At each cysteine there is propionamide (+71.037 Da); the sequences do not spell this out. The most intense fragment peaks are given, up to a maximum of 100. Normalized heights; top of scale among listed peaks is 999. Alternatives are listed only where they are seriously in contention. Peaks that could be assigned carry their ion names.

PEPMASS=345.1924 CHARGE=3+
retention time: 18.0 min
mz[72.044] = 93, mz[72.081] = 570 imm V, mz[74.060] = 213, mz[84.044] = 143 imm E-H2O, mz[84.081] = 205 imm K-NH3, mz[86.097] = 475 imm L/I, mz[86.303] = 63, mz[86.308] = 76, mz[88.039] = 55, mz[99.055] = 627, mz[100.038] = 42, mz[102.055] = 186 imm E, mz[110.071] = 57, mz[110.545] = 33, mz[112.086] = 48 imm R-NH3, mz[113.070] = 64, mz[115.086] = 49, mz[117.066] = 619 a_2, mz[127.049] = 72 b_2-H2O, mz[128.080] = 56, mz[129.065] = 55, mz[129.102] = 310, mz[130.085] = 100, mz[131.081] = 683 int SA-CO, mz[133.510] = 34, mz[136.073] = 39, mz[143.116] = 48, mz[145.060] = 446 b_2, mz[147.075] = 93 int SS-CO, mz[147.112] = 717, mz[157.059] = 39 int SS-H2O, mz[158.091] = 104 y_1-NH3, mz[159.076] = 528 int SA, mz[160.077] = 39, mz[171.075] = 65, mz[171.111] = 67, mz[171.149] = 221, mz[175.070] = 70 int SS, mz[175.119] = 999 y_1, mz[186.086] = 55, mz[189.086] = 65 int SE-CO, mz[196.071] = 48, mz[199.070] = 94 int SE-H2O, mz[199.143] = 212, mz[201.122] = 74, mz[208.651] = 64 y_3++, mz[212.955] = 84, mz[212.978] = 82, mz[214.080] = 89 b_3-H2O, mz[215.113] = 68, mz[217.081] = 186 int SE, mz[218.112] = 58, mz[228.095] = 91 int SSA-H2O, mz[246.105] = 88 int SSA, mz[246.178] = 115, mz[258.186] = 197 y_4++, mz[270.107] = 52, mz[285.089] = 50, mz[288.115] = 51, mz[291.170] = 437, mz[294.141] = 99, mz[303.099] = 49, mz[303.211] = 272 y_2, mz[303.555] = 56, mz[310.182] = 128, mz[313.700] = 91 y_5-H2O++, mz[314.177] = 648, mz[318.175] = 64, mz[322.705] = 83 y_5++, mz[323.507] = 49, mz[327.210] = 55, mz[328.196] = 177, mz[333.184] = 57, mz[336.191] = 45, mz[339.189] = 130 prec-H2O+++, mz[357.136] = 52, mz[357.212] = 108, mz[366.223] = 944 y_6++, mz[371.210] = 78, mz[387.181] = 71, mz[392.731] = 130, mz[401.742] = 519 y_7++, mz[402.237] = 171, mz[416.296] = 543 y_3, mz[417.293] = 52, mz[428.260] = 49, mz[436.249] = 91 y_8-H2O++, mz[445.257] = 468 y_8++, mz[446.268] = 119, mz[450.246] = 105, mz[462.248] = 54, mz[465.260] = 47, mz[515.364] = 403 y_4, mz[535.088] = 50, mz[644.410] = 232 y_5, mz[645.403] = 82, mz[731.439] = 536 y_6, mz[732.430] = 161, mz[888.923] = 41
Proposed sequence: GSSASEVLKR
Match probability: 99%
Molecular formula: C42H76N14O16; Precursor error: -1.0 ppm; Explained intensity: 59%; Backbone bonds with an ion: 8 of 9; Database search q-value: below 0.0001; Source protein: Solute carrier family 25 member 3 (SLC25A3, P12234); Protein positions: 296-305; Organism: Bos taurus; Measured neutral mass: 1032.555 Da; Order not fixed by the main ion series: G1-S2

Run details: The sample derives from Bos taurus. The sample: strain: German Holstein; material: kidney cortex and medulla; medium: total mixed ration, 15% crude protein. Protease for the digest: trypsin. Which instrument? Q Exactive HF.